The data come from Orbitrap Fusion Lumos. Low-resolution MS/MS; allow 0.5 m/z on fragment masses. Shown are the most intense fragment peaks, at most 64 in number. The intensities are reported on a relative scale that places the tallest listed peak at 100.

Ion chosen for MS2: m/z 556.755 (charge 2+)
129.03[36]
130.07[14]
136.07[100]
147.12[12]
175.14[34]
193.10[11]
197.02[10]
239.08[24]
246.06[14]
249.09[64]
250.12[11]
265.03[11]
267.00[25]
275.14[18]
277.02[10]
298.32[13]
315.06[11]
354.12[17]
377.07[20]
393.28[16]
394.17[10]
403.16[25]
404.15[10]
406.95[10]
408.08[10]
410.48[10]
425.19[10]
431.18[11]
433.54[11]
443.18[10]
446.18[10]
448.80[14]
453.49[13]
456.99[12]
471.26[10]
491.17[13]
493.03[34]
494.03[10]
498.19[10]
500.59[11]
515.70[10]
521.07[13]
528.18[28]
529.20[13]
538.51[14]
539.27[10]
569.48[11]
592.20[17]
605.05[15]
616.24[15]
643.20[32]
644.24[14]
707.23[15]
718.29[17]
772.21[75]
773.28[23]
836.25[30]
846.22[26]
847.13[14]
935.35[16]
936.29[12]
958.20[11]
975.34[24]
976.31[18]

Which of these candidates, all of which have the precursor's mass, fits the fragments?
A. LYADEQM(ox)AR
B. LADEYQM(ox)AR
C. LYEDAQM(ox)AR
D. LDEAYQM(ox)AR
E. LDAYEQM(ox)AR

C - LYEDAQM(ox)AR. b and y ions matched in the spectrum: 8 for A, 7 for B, 10 for C, 7 for D and 8 for E.

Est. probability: 99%
What each peak is:
136.07 → imm(Y)
249.09 → a2
175.14 → y1
836.25 → y7
592.20 → y5 or b5
354.12 → y6(2+)
707.23 → y6
246.06 → y2
521.07 → b4 or y4
277.02 → b2